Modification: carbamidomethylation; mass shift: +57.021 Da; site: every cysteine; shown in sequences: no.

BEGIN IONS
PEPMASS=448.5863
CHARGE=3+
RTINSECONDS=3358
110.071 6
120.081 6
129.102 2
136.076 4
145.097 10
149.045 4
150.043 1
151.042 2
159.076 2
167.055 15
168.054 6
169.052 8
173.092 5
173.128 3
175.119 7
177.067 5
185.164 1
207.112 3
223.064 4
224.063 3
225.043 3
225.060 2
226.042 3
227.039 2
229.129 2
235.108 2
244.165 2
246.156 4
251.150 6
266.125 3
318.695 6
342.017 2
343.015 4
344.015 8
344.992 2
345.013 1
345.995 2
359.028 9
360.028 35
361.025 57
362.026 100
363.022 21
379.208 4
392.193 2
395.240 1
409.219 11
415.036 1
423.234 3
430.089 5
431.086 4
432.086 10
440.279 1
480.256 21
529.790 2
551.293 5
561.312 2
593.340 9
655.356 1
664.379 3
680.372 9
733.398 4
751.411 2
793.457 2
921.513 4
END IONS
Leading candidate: TALHQISLAYAR
Estimated probability: 0.99
Lower-ranked matches: n/a
Modified residues: none | Formula: C60H98N18O17 | Theoretical neutral mass: 1342.7357 Da | Precursor mass error: +1.0 ppm | Bonds covered: 10 of 11 | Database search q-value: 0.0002 | Protein's organism: Phaffia rhodozyma | Neutral mass: 1342.737 Da | Residues whose order the peaks leave open: T1-A2
Matched peaks: y4+ 480.256 | y3+ 409.219 | a2+ 145.097 | y5+ 593.340 | y6+ 680.372 | y1+ 175.119 | imm(H) 110.071 | b5+ 551.293 | b2+ 173.092 | y8+ 921.513 | int(LHQ) 379.208 | imm(Y) 136.076 | y2+ 246.156 | b7-H2O+ 733.398 | b4+ 423.234 | b6+ 664.379 | y7+ 793.457 | y2-NH3+ 229.129 | b7+ 751.411 | y9++ 529.790 | y3-NH3+ 392.193 | a4+ 395.240

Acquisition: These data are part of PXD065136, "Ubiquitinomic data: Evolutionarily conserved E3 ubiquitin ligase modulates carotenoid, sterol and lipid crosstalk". In terms of species, the sample is from Phaffia rhodozyma. The study asks how the E3 ubiquitin ligase PTR1 regulates carotenoid, sterol and lipid metabolism in the astaxanthin-producing yeast Xanthophyllomyces dendrorhous. Ubiquitinated peptides from wild-type strain CBS 6938 cells were compared with those from a PTR1-disrupted mutant. Experimental condition: strain: CBS 6938; material: cells; time: 12 h culture; extract: K-ε-GG ubiquitin remnant peptide enrichment. Proteolysis: trypsin. These are HCD spectra acquired on Q Exactive HF-X.